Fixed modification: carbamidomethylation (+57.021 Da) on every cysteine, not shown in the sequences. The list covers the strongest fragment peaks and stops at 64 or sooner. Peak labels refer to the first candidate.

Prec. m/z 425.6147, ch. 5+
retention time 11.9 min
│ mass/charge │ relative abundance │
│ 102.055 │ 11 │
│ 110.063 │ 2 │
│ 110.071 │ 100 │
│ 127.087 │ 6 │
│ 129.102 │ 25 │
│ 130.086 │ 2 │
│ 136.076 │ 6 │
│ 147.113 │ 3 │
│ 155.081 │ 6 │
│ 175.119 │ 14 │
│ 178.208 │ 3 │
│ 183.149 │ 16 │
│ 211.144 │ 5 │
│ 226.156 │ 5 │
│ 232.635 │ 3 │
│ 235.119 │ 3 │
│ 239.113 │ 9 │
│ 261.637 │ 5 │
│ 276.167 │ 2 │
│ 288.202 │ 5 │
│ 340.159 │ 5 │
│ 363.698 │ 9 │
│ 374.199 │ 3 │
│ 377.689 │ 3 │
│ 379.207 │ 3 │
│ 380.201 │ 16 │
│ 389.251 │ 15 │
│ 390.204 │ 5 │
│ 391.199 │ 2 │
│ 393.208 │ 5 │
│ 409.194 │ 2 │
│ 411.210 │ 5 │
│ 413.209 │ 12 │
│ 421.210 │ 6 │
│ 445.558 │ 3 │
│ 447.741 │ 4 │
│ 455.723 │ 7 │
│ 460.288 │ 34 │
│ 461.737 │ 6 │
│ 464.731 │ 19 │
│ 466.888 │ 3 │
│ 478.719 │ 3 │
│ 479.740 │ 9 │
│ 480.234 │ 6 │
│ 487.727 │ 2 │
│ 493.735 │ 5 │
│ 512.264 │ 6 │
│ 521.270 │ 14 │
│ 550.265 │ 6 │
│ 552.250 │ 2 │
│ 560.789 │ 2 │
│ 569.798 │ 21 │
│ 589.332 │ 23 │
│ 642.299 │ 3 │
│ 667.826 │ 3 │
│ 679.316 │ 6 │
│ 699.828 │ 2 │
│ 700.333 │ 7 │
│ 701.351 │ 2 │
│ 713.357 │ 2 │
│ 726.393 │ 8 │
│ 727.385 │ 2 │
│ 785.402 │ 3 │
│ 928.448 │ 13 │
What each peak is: 175.12 [y1 +R], 288.20 [y2 +L], 389.25 [y3 +T], 460.29 [y4 +A], 589.33 [y5 +E], 726.39 [y6 +H], 363.70 [y6++], 421.21 [y7++ +D], 928.45 [y8 +S], 464.73 [y8++], 521.27 [y9++ +I], 569.80 [y10++ +P], 380.20 [y10+++], 226.16 [b2 +PK], 232.64 [b4++ +TH], 493.74 [b8++], 699.83 [b12++], 466.89 [b12+++], 455.72 [y8-H2O++], 512.26 [y9-H2O++], 560.79 [y10-H2O++], 785.40 [b7-CH4SO], 183.15 [internal-PI-CO], 211.14 [internal-PI], 235.12 [internal-HP], 239.11 [internal-TH], 413.21 [internal-PISD], 550.27 [internal-PISDH], 102.06 [imm E], 110.07 [imm H], 727.39 [y6 isotope]
Proposed sequence: PKTHM(+15.99)THHPISDHEATLR
Chance of being right: 99%
Modifications: oxidation on M5
Theoretical neutral mass: 2123.0331 Da
Precursor mass error: +1.9 ppm
Explained intensity: 72%
Precursor neutral mass: 2123.037 Da
Cleavage: one end was not made by the enzyme
Residues the ladder does not order: P1-K2, T3-H4, M5-H8

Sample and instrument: Conditions of this sample: run type: standard; material: synthetic tryptic peptide pool. Spectra were recorded on Orbitrap Fusion ETD using HCD fragmentation. Source: synthetic peptides.